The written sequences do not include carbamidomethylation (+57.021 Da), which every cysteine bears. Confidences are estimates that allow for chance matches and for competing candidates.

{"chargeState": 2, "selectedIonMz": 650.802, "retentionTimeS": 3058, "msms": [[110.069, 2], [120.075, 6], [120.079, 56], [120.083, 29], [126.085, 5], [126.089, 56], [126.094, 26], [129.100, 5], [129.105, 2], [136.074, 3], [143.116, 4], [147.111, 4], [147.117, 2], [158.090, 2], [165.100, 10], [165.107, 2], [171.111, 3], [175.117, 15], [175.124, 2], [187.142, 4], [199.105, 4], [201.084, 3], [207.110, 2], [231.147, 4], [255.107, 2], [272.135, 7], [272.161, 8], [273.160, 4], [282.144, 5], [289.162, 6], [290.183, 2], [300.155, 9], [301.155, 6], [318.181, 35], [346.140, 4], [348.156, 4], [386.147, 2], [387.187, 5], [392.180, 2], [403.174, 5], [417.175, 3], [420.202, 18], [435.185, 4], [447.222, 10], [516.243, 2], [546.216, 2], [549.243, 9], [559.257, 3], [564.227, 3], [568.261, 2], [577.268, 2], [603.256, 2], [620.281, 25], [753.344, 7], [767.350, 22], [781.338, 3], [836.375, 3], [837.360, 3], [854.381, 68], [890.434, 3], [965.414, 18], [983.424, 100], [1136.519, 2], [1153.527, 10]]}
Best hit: [Acetyl]-FKESFAEMNR
Match confidence: 50%
Alternatives: FK[Acetyl]ESFAEMNR [50%]
From protein: Cytochrome c oxidase subunit 4 isoform 1, mitochondrial (COX4I1, P13073)
Residues: 86-95
Taxon: Homo sapiens
Observed mass: 1299.589 Da
Annotated peaks (best match):
175.117  y1+
289.162  y2+
420.202  y3+
549.243  y4+
620.281  y5+
767.350  y6+
854.381  y7+
983.424  y8+
318.181  b2+
447.222  b3+
158.090  y1-NH3+
272.135  y2-NH3+
403.174  y3-NH3+
603.256  y5-NH3+
836.375  y7-H2O+
837.360  y7-NH3+
965.414  y8-H2O+
301.155  b2-NH3+
516.243  b4-H2O+
290.183  a2+
348.156  internal-FAE
435.185  internal-ESFA
120.079  immonium F

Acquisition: Organism of origin: Homo sapiens. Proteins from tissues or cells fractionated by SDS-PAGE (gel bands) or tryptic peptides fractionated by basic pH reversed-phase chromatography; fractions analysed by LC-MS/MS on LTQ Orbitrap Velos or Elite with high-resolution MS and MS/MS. Experimental condition: clinical group: histologically normal; time: adult; material: retina; extract: basic reversed-phase peptide fractionation; method: basic reversed-phase fractionation, LTQ Orbitrap Elite; fraction: 11. The digesting enzyme was trypsin. The technique used to fragment the peptides was HCD.